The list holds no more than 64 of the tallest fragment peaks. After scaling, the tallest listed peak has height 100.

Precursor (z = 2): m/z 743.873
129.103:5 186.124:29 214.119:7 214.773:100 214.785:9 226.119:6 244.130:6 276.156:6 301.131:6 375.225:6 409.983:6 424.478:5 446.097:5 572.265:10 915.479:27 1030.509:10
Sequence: NVDKDPAKEDVEK, probable, 90%
Modified residues: none | Formula: C62H103N17O25 | Calculated monoisotopic mass: 1485.7311 Da | Share of listed intensity explained: 41% | Bond coverage: 5 of 12 | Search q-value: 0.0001 | From protein: SWI/SNF-related matrix-associated actin-dependent regulator of chromatin subfamily A member 2 (SMARCA2, P51531) | Organism: Homo sapiens | Observed mass: 1485.731 Da | Residues whose order the peaks leave open: N1-V2, D3-K4, P6-D10, E12-K13
Fragment assignments: {"a2": 186.124, "y8": 915.479, "b5": 572.265, "y9": 1030.509, "b2": 214.119, "y3": 375.225, "y2": 276.156, "y1-H2O": 129.103}

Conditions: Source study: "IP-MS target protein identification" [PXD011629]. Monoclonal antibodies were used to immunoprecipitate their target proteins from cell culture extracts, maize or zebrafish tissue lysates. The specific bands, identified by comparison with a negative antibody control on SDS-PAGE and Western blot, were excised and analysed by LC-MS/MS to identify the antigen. The sample: material: SDS-PAGE gel band of immunoprecipitate; treatment: immunoprecipitation with monoclonal antibody; extract: antibody pull-down, in-gel digest. Peptides were generated by digestion with trypsin. Fragment ions were generated by HCD.